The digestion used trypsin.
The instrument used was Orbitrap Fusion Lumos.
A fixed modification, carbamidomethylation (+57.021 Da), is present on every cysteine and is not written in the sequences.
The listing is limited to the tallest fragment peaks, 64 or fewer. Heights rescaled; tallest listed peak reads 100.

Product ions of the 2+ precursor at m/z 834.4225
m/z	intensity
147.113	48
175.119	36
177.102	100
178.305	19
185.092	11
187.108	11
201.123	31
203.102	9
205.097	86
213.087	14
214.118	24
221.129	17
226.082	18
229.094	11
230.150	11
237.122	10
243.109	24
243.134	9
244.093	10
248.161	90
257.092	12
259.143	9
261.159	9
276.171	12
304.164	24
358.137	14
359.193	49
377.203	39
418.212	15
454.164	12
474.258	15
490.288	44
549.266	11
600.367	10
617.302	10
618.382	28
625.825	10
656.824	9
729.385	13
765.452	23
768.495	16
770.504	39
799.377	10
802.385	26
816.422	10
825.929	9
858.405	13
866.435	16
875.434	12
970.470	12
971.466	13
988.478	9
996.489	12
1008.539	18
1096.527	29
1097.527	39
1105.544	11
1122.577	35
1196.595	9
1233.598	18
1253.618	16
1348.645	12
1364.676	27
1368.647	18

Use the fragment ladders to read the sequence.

Neutral mass 1666.830 Da (precursor m/z 834.4225, 2+).

Reading from the C-terminal end, the y series starts at water plus a proton (19.018):
y1 147.113: +128.095 = K
y2 248.161: +101.048 = T
y3 377.203: +129.042 = E
y4 490.288: +113.085 = L/I
y5 618.382: +128.094 = K
y6 765.452: +147.070 = F
y8 1008.539: +243.087 = a gap that could be D + Q, or E + N, or G + W
y9 1122.577: +114.038 = N
y11 1364.676: +242.099 = a gap that could be N + Q
What is left from the last y ion to MH+: 303.16 = a gap that could be F + R

For the b series, read from the N-terminus and start from a proton (1.007):
b2 205.097: +204.090 = a gap that could be F + G
b3 304.164: +99.067 = V
b4 418.212: +114.048 = N

Between the cleavages of b 418.212 and y 1122.577, by the precursor mass: 128.06 = Q

What the steps support is <gap 204.090>VNQN<gap 243.087>FKLETK; they leave the rest open. L stands for leucine or isoleucine, which have the same mass.

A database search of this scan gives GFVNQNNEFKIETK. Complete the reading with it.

GF accounts for the 204.090 gap (calc. 204.090).
NE accounts for the 243.087 gap (calc. 243.086).
Whole peptide: calculated 1666.831 Da, measured 1666.830.

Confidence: almost certain, 99%
Ion assignments: 147.113: y1, 177.102: a2, 205.097: b2, 214.118: int(VN), 226.082: int(NE-H2O), 229.094: int(NN), 230.150: y2-H2O, 243.109: int(NQ), 243.134: int(IE), 244.093: int(NE), 248.161: y2, 276.171: a3, 304.164: b3, 358.137: int(NNE), 359.193: y3-H2O, 377.203: y3, 418.212: b4, 490.288: y4, 600.367: y5-H2O, 617.302: y10-NH3++, 618.382: y5, 625.825: y10++, 765.452: y6, 1008.539: y8, 1105.544: y9-NH3, 1122.577: y9, 1233.598: y10-NH3, 1364.676: y11